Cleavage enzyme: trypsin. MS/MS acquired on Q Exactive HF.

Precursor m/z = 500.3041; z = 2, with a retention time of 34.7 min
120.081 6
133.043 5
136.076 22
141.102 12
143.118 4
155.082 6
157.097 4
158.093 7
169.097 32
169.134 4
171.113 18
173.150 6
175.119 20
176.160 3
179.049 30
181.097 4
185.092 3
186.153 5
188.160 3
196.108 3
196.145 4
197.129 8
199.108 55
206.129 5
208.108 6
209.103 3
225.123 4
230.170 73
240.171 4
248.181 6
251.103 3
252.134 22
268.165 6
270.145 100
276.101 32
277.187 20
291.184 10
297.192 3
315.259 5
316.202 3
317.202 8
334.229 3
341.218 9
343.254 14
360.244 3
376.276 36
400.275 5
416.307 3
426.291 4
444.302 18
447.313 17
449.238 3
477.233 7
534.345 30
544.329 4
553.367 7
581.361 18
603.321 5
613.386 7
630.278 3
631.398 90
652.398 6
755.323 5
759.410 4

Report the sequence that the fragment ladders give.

The precursor appears at m/z 500.3041 with charge 2+; its neutral mass is 998.594 Da.

The y series is read from the C-terminus and starts from water plus a proton (19.018):
y1 376.276: +357.258 = K(+229.16)
y2 447.313: +71.037 = A
y3 534.345: +87.032 = S
y4 631.398: +97.053 = P
Spacing between the final y ion and MH+: 368.20 = a gap, not read here

For the b series, read from the N-terminus and start from a proton (1.007):
b2 199.108: +198.101 = a gap that fits P + T (order open)
b3 270.145: +71.037 = A

Given the precursor mass, the b ion at 270.145 and the y ion at 631.398 break bonds that are 99.07 apart: V

The steps fix [198.101]AVPSAK[TMT6plex], where a mass stands for residues that they leave open.

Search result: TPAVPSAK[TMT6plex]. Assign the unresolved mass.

The gap of 198.101 is TP, calculated 198.100.
Calculated mass 998.596 Da; observed 998.594 Da.

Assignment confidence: 99%
Explained peaks: y1 (376.276), y2 (447.313), y3 (534.345), y4 (631.398), y4^2 (316.202), b2 (199.108), b3 (270.145), y4-18 (613.386), b2-18 (181.097), b3-18 (252.134), a2 (171.113), internal-PA-28 (141.102), internal-PS-28 (157.097), internal-PA (169.097), internal-VP-28 (169.134), internal-PS (185.092), internal-VP (197.129), internal-PAV (268.165), cleaved tag (230.170)